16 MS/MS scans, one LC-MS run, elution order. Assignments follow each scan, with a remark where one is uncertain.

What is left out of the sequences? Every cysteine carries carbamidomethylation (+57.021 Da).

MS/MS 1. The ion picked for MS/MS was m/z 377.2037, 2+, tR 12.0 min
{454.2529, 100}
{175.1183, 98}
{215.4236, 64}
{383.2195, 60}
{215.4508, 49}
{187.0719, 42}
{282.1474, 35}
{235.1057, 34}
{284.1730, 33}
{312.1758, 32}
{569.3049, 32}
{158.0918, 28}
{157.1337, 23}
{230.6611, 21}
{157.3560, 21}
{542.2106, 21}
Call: EGLAAHR
Chance of being right: 99%
Assigned peaks:
m/z 175.1183: y1
m/z 312.1758: y2
m/z 383.2195: y3
m/z 454.2529: y4
m/z 284.1730: y5++
m/z 187.0719: b2
m/z 158.0918: y1-NH3
m/z 282.1474: b3-H2O

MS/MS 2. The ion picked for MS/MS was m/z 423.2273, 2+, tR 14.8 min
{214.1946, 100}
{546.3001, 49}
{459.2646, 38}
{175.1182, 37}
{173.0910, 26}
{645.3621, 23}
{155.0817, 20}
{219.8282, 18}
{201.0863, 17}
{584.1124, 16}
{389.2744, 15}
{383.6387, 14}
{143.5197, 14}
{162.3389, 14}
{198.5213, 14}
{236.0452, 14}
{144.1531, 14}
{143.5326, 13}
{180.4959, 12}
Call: EAVSNAVR
Chance of being right: 99%
Assigned peaks:
m/z 175.1182: y1
m/z 459.2646: y4
m/z 546.3001: y5
m/z 645.3621: y6
m/z 201.0863: b2
m/z 173.0910: a2

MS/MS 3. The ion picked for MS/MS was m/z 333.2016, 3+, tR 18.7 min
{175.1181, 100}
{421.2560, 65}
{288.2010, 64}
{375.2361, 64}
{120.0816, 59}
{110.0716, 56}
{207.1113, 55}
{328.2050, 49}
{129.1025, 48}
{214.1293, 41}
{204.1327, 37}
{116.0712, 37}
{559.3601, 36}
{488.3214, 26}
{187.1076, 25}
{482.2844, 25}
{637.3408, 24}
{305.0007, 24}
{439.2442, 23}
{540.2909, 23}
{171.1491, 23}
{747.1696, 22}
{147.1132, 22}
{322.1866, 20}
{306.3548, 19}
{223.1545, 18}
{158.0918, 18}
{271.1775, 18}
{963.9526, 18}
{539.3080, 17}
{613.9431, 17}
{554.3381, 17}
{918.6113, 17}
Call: RGPQALSLR
Chance of being right: 99%
Assigned peaks:
m/z 175.1181: y1
m/z 288.2010: y2
m/z 375.2361: y3
m/z 488.3214: y4
m/z 559.3601: y5
m/z 421.2560: y8++
m/z 214.1293: b2
m/z 439.2442: b4
m/z 158.0918: y1-NH3
m/z 271.1775: y2-NH3

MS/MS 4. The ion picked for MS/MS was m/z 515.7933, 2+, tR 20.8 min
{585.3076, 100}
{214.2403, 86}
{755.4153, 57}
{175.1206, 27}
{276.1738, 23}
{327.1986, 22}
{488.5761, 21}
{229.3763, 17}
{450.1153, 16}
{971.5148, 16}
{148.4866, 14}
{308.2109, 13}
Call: FKGLPGAQGR
Chance of being right: 90%
Assigned peaks:
m/z 175.1206: y1
m/z 585.3076: y6
m/z 755.4153: y8
m/z 276.1738: b2
m/z 327.1986: b7-H2O++

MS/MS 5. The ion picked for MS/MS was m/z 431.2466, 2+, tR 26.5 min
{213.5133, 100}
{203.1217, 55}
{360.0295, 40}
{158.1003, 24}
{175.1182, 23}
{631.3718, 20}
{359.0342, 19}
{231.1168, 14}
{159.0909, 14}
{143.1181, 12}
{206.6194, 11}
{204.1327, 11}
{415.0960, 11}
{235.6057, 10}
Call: MVLTVNGK
Chance of being right: 90%
Assigned peaks:
m/z 204.1327: y2
m/z 631.3718: y6
m/z 231.1168: b2
m/z 203.1217: a2

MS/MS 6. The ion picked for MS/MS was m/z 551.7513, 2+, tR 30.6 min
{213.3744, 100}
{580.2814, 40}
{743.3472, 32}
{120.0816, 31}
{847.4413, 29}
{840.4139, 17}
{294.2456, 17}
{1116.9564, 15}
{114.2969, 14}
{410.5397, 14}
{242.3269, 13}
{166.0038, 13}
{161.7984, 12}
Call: FDPYGQYGR
Chance of being right: 90%
Assigned peaks:
m/z 580.2814: y5
m/z 743.3472: y6
m/z 840.4139: y7
m/z 120.0816: F immonium

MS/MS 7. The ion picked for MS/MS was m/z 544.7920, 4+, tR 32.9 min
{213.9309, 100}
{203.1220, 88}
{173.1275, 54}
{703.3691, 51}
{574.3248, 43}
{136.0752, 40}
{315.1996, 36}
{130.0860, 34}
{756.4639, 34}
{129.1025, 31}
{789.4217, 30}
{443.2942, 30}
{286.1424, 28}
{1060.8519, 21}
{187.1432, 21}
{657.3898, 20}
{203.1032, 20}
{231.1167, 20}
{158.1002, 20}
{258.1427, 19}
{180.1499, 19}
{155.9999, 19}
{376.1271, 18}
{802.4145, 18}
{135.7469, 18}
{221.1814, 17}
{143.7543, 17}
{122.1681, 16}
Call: VFIVDEAHMVTTAGFNALLK
Chance of being right: 60%
Also possible: anything else, 40%
Assigned peaks:
m/z 187.1432: y3++
m/z 574.3248: b5
m/z 703.3691: b6
m/z 129.1025: y1-H2O
m/z 130.0860: y1-NH3

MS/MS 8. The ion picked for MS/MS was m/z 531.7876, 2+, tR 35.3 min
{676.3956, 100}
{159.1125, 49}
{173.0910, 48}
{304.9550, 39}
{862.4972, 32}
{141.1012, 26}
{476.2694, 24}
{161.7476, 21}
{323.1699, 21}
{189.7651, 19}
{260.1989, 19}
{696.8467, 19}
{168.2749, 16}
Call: EASVSLSEIK
Chance of being right: 90%
Assigned peaks:
m/z 260.1989: y2
m/z 476.2694: y4
m/z 676.3956: y6
m/z 862.4972: y8
m/z 173.0910: a2

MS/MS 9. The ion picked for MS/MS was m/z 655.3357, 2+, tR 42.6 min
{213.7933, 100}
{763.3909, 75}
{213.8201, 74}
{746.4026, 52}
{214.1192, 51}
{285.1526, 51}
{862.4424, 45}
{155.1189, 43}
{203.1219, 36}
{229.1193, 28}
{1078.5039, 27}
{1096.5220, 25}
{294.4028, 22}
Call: VNAYVAAFNQGR
Chance of being right: 90%
Assigned peaks:
m/z 763.3909: y7
m/z 862.4424: y8
m/z 214.1192: b2
m/z 285.1526: b3

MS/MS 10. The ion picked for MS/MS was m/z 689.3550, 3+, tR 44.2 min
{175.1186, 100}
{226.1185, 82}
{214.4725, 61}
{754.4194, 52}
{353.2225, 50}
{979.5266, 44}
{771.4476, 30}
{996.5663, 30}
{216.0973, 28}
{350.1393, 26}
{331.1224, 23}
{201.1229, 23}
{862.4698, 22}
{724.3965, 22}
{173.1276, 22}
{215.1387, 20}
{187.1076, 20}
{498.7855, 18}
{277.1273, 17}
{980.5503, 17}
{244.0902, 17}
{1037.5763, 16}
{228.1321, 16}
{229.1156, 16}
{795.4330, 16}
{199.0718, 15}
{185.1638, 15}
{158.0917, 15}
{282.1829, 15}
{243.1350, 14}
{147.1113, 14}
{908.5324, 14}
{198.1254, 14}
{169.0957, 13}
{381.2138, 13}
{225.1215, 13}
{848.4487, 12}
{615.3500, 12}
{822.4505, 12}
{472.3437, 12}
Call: SQDVELGGDKELAGHILER
Chance of being right: 90%
Assigned peaks:
m/z 175.1186: y1
m/z 724.3965: y6
m/z 795.4330: y7
m/z 908.5324: y8
m/z 1037.5763: y9
m/z 754.4194: y14++
m/z 216.0973: b2
m/z 331.1224: b3
m/z 158.0917: y1-NH3
m/z 199.0718: b2-NH3
m/z 228.1321: internal-LGG

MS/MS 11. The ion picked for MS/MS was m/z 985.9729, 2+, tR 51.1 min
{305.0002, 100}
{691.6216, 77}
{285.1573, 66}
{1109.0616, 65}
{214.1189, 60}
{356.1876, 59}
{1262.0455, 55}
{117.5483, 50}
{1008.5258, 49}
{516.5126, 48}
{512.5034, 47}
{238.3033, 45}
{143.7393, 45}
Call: AAAAAYCVADESIEAFRR
Chance of being right: 60%
Also possible: anything else, 40%
Assigned peaks:
m/z 214.1189: b3
m/z 285.1573: b4
m/z 356.1876: b5

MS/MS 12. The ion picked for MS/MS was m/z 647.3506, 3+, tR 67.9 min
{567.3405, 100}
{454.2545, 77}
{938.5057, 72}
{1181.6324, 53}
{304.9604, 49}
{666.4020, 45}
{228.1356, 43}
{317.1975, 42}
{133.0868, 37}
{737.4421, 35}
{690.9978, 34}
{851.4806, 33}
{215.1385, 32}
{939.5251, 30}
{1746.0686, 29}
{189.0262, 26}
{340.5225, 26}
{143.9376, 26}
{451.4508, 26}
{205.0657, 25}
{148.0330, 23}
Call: GGLTGM[Oxidation]LLGSVSNAVLHAAR
Chance of being right: 90%
Assigned peaks:
m/z 317.1975: y3
m/z 454.2545: y4
m/z 567.3405: y5
m/z 666.4020: y6
m/z 737.4421: y7
m/z 851.4806: y8
m/z 938.5057: y9
m/z 1181.6324: y12
m/z 228.1356: b3
m/z 205.0657: internal-GM[Oxidation]
m/z 215.1385: internal-LT

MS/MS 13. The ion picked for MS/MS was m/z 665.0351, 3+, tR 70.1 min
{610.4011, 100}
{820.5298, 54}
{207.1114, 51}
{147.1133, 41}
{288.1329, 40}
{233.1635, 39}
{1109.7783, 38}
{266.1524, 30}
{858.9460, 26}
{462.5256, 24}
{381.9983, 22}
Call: ASFLDQVHFQPLPPAVVK
Chance of being right: 60%
Also possible: anything else, 40%
Assigned peaks:
m/z 147.1133: y1
m/z 610.4011: y6
m/z 820.5298: y8
m/z 288.1329: b3-H2O
m/z 266.1524: internal-PPA

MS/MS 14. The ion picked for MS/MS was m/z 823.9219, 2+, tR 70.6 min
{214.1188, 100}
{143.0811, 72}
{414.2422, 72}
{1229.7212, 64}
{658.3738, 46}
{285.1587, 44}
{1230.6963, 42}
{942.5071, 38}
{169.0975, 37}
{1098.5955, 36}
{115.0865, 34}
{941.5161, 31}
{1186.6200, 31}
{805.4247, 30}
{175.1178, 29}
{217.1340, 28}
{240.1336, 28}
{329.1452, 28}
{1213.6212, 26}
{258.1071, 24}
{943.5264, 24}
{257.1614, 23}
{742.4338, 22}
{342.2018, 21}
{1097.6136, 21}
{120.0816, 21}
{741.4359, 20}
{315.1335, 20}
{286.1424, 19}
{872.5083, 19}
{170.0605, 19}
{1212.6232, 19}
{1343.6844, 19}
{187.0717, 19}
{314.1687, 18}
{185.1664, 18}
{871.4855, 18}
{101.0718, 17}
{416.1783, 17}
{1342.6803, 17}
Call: TDPFGQEALDTLLAR
Chance of being right: 60%
Also possible: anything else, 40%
Assigned peaks:
m/z 175.1178: y1
m/z 872.5083: y8
m/z 1186.6200: y11
m/z 286.1424: a3
m/z 101.0718: Q immonium
m/z 120.0816: F immonium

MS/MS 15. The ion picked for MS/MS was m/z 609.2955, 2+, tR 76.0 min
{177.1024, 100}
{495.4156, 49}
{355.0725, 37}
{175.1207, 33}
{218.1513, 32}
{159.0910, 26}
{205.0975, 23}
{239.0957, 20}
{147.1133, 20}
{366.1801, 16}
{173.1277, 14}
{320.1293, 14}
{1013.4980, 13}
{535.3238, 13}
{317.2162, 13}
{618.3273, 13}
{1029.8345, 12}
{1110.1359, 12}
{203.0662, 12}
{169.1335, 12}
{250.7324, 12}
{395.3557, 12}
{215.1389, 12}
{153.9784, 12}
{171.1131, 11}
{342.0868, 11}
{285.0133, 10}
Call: GFDSEFFAVAK
Chance of being right: 99%
Assigned peaks:
m/z 147.1133: y1
m/z 218.1513: y2
m/z 317.2162: y3
m/z 535.3238: y5
m/z 1013.4980: y9
m/z 205.0975: b2
m/z 320.1293: b3
m/z 177.1024: a2
m/z 171.1131: internal-AV
m/z 203.0662: internal-DS
m/z 366.1801: internal-FFA

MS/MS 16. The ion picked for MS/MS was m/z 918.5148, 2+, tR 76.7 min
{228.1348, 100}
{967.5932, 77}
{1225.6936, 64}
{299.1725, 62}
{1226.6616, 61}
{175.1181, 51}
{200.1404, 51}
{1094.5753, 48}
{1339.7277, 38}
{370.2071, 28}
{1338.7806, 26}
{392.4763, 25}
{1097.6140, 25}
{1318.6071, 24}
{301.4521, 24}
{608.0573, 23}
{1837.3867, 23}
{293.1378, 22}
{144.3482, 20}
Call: NLAAQIEEPILAGLIDR
Chance of being right: 90%
Assigned peaks:
m/z 175.1181: y1
m/z 967.5932: y9
m/z 1225.6936: y11
m/z 1338.7806: y12
m/z 228.1348: b2
m/z 299.1725: b3
m/z 370.2071: b4
m/z 200.1404: a2

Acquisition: Source organism: Mycobacterium tuberculosis. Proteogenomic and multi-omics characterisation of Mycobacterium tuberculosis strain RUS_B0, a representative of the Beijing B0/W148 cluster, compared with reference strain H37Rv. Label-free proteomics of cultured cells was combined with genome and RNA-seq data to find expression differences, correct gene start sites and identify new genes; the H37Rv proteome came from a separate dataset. Experimental condition: material: cells; medium: Middlebrook 7H9 with OADC; extract: whole-cell lysate, in-gel trypsin digest. Proteolysis was carried out with trypsin. Spectrometer: Q Exactive.